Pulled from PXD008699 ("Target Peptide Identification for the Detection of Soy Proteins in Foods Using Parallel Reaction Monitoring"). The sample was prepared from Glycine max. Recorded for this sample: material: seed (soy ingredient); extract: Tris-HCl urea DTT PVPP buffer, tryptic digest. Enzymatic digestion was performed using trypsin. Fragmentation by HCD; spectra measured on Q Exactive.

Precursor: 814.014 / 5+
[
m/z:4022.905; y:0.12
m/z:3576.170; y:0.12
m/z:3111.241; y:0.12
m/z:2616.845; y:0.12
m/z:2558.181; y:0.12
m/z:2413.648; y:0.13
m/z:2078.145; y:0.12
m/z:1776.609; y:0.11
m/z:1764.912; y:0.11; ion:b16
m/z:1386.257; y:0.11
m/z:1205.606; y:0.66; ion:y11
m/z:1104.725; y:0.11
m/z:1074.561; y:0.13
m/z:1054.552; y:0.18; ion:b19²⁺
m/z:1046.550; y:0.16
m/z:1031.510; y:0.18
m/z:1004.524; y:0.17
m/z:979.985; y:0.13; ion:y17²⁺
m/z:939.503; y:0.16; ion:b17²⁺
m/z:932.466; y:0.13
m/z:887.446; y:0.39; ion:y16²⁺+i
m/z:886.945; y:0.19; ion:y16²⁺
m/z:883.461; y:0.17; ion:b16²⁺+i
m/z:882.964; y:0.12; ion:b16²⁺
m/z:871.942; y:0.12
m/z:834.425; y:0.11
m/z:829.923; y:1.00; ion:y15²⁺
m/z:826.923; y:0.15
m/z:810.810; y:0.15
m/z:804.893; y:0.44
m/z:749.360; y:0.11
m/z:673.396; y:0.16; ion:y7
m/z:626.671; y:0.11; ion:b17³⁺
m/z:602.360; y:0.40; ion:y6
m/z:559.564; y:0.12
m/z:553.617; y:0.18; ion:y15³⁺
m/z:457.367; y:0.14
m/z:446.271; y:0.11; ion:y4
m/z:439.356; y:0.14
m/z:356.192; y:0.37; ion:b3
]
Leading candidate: (cam)-LNALKPDNRIESEGGLIETWNPNNKPFQC(cam)AGVALSR (confidence 40%)